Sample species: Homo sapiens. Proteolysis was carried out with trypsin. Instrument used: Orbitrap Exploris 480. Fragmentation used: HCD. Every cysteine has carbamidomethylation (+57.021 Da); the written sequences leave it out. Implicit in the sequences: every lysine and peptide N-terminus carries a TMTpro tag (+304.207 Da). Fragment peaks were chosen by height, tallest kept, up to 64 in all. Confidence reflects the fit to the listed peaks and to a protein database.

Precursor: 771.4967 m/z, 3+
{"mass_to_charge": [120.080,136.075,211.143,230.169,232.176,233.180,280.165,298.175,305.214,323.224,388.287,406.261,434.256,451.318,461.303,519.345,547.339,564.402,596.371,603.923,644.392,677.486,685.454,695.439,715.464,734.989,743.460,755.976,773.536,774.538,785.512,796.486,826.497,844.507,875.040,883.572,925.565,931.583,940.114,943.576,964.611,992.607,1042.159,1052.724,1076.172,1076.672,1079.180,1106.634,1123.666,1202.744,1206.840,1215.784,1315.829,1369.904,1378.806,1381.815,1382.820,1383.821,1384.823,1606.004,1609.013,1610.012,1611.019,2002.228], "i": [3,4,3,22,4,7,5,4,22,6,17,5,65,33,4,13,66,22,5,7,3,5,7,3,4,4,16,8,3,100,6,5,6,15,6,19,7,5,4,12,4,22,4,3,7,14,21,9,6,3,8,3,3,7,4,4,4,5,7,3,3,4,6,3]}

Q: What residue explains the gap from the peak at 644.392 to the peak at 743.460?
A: The distance between the peaks is 99.068, which fits the residue mass of valine (V), 99.068.

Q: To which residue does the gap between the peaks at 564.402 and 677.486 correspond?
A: The match is leucine or isoleucine (L/I): gap 113.084, residue mass 113.084.

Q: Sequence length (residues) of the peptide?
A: 12 amino acid residues.

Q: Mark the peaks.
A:
- 451.318: y1
- 564.402: y2
- 677.486: y3
- 774.538: y4
- 1206.840: y5
- 603.923: y5^2
- 1369.904: y6
- 685.454: y6^2
- 734.989: y7^2
- 785.512: y8^2
- 883.572: y10^2
- 940.114: y11^2
- 434.256: b1
- 547.339: b2
- 644.392: b3
- 743.460: b4
- 844.507: b5
- 943.576: b6
- 1106.634: b7
- 875.040: b10^2
- 931.583: b11^2
- 826.497: b5-H2O
- 925.565: b6-H2O
- 406.261: a1
- 519.345: a2
- 715.464: a4
- 211.143: internal-IP
- 280.165: internal-PVT-H2O
- 298.175: internal-PVT
- 596.371: internal-YK
- 695.439: internal-VYK
- 796.486: internal-TVYK
- 992.607: internal-PVTVYK
- 136.075: Y immonium
- 305.214: tag ion

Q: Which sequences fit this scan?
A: EIPVTVYKPIIK
Match probability: 99%